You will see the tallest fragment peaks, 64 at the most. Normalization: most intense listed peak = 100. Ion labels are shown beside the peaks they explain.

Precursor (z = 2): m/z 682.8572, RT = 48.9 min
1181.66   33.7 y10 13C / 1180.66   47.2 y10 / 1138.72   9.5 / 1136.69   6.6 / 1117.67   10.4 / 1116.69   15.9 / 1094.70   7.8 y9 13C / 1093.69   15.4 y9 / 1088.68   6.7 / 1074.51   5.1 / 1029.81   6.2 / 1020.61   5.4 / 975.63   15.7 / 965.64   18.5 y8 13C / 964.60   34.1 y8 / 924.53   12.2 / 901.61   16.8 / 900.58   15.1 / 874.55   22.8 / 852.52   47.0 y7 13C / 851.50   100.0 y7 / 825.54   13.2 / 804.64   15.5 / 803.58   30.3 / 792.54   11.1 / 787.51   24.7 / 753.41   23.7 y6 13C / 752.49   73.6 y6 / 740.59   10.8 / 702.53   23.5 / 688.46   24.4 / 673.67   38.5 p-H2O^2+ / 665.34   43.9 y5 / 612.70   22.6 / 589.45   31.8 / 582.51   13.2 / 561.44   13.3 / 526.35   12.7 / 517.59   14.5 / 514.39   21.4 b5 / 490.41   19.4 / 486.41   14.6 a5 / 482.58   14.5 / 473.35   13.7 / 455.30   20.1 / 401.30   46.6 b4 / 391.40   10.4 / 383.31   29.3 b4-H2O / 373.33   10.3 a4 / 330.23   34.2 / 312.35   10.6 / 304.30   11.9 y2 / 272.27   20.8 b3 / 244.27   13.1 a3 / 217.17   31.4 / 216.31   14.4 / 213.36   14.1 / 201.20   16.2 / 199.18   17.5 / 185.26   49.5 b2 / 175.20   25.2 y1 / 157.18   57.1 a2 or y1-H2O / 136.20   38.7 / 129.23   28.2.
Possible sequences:
  AISEIVSTM(ox)IER: 99%
Mods: oxidation on M9
Chemical formula: C57H101N15O21S
Calculated monoisotopic mass: 1363.7017 Da
Mass error: -1.4 ppm
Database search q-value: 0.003
Residues whose order the peaks leave open: A1-I2, T8-I10

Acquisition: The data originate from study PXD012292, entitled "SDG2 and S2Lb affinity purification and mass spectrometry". organism=Arabidopsis thaliana. Recorded for this sample: material: seedlings; time: 10 days old. Proteins were subjected to digestion with trypsin. Acquisition was done on Orbitrap Fusion. MS2 resolution: low (0.5 m/z tolerance).